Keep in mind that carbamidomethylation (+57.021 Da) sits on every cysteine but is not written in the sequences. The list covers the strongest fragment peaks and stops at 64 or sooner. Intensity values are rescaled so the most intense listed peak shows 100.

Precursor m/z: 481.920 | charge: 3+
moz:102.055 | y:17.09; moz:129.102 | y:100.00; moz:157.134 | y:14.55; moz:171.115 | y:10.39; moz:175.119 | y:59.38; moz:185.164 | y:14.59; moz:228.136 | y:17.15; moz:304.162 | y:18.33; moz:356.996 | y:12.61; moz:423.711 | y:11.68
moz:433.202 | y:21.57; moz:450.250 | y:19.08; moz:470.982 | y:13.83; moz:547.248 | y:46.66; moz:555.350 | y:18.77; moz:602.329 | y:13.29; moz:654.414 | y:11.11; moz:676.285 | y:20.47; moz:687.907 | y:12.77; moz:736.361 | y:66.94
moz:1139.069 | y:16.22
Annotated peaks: y1 +R at 175.119, y2 +E at 304.162, y3 +E at 433.202, y4 +N at 547.248, y5 +E at 676.285, b5 at 555.350, b6 +V at 654.414, imm E at 102.055
Putative peptide: VKVLDVNENEER
Confidence in the match: very high, 98%
Competing matches: n/a
Explained intensity: 40% | Organism: Bacillus subtilis | Neutral mass: 1442.738 Da | Order not fixed by the main ion series: V1-D5

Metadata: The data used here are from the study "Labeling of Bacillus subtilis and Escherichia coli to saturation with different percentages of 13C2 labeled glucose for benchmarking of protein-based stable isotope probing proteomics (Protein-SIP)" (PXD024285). Organisms in this study: Escherichia coli and Bacillus subtilis subsp. subtilis 6051-HGW. Benchmark for protein-based stable isotope probing: Escherichia coli and Bacillus subtilis pure cultures were grown to saturation labeling with glucose in which 0 to 10% was replaced by single-carbon labeled 13C2 glucose (eight levels, triplicate cultures). Proteomes were measured to test algorithms estimating 13C content of peptides. Cell pellets lysed in SDS/DTT buffer at 95 °C, FASP tryptic digestion; 400-800 ng peptides on C18 precolumn and 50 cm PepMap C18 column, 140 min gradient, Q Exactive Plus, MS1 resolution 70,000, data-dependent MS/MS. Recorded for this sample: strain: ATCC 6051; material: cells; medium: Bacillus minimal medium with glucose; treatment: glucose-2-13C labeling; dose: 0% 13C2 glucose (natural abundance). Digestion of the proteins employed trypsin. Run on Q Exactive Plus, fragmented with HCD.